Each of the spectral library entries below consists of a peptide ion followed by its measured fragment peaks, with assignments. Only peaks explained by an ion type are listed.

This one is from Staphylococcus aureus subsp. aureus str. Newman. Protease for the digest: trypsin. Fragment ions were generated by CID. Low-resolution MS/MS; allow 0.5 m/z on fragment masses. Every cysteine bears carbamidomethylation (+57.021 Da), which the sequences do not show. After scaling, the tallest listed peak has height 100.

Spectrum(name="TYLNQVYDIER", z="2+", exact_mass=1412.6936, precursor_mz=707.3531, mz=[237.1,265.1,304.3,378.3,417.3,492.4,532.3,575.4,603.4,620.4,678.5,695.4,698.4,719.4,794.5,882.5,883.6,905.5,922.5,997.6,1019.6,1036.6,1093.7,1110.7,1149.7,1239.7], intensity=[16,12,6,6,11,7,32,26,12,15,5,100,19,7,51,15,8,8,29,8,6,65,4,5,44,5], assignment=["a2","b2","y2","b3","y3","b4","y4","y9^2","b5-NH3","b5","y5-NH3","y5","parent-H2O^2","b6","y6","b7","b7+i","y7-NH3","y7","b8","y8-NH3","y8","b9-NH3","b9","y9","b10"])
Confidence in the match: firm

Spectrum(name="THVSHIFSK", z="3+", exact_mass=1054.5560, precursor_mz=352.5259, mz=[110.1,147.2,234.2,239.1,281.8,316.3,381.2,409.3,411.8,425.3,477.7,494.3,562.3], intensity=[7,8,7,33,59,34,37,100,26,11,26,34,30], assignment=["immonium H","y1","y2","b2","b5^2","y5^2","y3","y7^2","b7^2","b4","y8^2","y4","b5"])
Confidence in the match: firm

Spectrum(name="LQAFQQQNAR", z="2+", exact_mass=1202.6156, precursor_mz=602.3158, mz=[175.2,225.2,242.1,246.3,313.2,360.3,432.3,443.4,460.3,481.8,488.3,489.3,545.7,570.5,571.3,588.4,593.3,616.4,716.6,727.5,728.6,744.5,844.6,891.6,892.6,945.6,958.6,962.6,963.5,1029.6], intensity=[3,5,13,5,15,7,6,2,9,8,17,2,11,3,5,8,40,24,4,4,2,35,3,38,2,9,5,100,5,9], assignment=["y1","b2-NH3","b2","y2","b3","y3","a4","b4-NH3","b4","y8^2","y4","y4+i","y9^2","b5-H2O","b5-NH3","b5","parent-H2O^2","y5","b6","y6-NH3","y6-NH3+i","y6","b7","y7","y7+i","y8-NH3","b8","y8","y8+i","b9"])
Confidence in the match: firm

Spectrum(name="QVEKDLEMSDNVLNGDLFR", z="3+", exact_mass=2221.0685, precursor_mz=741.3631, mz=[322.2,357.2,435.3,581.9,607.4,608.4,645.3,686.1,695.0,696.3,713.4,721.4,722.5,817.5,818.6,825.5,834.5,835.5,842.6,885.4,933.4,951.3,956.4,973.4,1024.8], intensity=[6,5,4,5,31,8,18,43,78,10,7,48,9,13,6,7,100,30,10,12,11,13,6,9,10], assignment=["y2","b3","y3","y10^2","y5","y5+i","b11^2","b12-H2O^2","b12^2","b6-NH3","b6","y6","y6+i","y7-NH3","y7-NH3+i","b7-NH3","y7","y7+i","b7","b16-H2O^2","y16^2 or y8","b17^2","b8-NH3","b8","b18^2"])
Confidence in the match: firm